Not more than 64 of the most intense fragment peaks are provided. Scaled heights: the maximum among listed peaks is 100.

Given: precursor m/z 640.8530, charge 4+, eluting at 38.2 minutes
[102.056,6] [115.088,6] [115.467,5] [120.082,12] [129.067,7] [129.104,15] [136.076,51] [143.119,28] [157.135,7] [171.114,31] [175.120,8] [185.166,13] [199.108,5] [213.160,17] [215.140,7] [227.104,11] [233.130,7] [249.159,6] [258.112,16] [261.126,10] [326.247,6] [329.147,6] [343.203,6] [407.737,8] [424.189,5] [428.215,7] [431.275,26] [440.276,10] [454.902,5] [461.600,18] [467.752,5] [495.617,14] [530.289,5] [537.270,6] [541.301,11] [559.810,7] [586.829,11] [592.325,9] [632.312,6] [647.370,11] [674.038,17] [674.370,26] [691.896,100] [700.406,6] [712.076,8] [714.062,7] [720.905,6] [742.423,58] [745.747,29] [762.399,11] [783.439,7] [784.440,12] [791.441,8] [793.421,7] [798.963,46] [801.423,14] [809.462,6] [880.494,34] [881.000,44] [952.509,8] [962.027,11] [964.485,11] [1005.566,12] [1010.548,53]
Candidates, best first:
#1 VAAGEIPYYITPIIERVEDKQR (prob. 99%)
PTMs: none; Molecular formula: C116H186N30O35; Calculated monoisotopic mass: 2559.3697 Da; Error: +5.2 ppm; Backbone bonds with an ion: 12 of 21; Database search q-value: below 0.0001; Protein match: Methyl-accepting chemotaxis (MCP) signaling domain protein (DEACI_0302, A0A8S0X739); Residues: 483-504; Neutral mass: 2559.383 Da; Residues the ladder does not order: V1-A2, A3-E5, P12-I13, E15-D19, K20-Q21
Fragment assignments: [(175.120, "y1"), (431.275, "y3"), (530.289, "y8^2+"), (586.829, "y9^2+"), (691.896, "y11^2+"), (461.600, "y11^3+"), (742.423, "y12^2+"), (798.963, "y13^2+"), (880.494, "y14^2+"), (962.027, "y15^2+"), (1010.548, "y16^2+"), (674.038, "y16^3+"), (171.114, "b2"), (428.215, "b5"), (541.301, "b6"), (801.423, "b8"), (964.485, "b9"), (143.119, "a2"), (129.067, "int. AG"), (199.108, "int. TP"), (215.140, "int. IT"), (233.130, "int. PY-CO"), (258.112, "int. AGE"), (261.126, "int. PY"), (329.147, "int. AAGE"), (424.189, "int. PYY"), (102.056, "immonium E"), (136.076, "immonium Y"), (674.370, "y16^3+ isotope"), (881.000, "y14^2+ isotope")]

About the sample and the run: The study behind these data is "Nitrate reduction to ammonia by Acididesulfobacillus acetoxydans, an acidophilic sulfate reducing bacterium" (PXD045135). The sample originates from Acididesulfobacillus acetoxydans. Conditions of this sample: strain: DSM 29876; material: cells; medium: anoxic basal medium with glycerol and yeast extract; time: mid-exponential phase; treatment: sulfate as electron acceptor (20 mM sulfate). The digestion used trypsin. Fragmentation was carried out by HCD, with Orbitrap Exploris 480 as the instrument.